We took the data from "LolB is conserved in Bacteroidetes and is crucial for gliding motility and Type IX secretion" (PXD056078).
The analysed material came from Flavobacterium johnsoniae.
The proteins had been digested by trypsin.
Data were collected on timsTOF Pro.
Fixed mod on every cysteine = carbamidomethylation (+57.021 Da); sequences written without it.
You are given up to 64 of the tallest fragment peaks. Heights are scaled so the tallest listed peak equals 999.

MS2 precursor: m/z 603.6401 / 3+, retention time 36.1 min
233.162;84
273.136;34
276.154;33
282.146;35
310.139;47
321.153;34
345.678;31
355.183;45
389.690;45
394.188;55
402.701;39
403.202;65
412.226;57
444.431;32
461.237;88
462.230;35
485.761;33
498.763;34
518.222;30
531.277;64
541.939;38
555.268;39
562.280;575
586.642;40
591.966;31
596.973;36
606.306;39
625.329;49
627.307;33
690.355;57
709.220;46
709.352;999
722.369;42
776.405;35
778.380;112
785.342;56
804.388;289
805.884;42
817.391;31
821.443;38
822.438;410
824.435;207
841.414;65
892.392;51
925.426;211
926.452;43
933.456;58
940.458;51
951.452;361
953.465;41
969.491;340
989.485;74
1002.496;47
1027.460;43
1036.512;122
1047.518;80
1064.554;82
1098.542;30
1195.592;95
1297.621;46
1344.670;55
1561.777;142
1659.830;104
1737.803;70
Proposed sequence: NPTVTTPEFLFTNAEK
Assignment confidence: 99%
PTMs: none; Formula: C82H125N19O27; Backbone bonds with an ion: 9 of 15; Protein match: RagB/SusD domain protein (Fjoh_0404, A5FMX2); Location: 31-46; Organism: Flavobacterium johnsoniae; Neutral mass: 1807.898 Da; Order not shown by the fragments: N1-V4, N13-A14, E15-K16
What each peak is:
y_5-NH3^2+ 273.136
y_2 276.154
y_6^2+ 355.183
y_7-NH3^2+ 403.202
b_4 412.226
y_4 461.237
y_5 562.280
y_12-H2O^2+ 690.355
y_6 709.352
y_7 822.438
y_8 969.491
y_9 1098.542
y_10 1195.592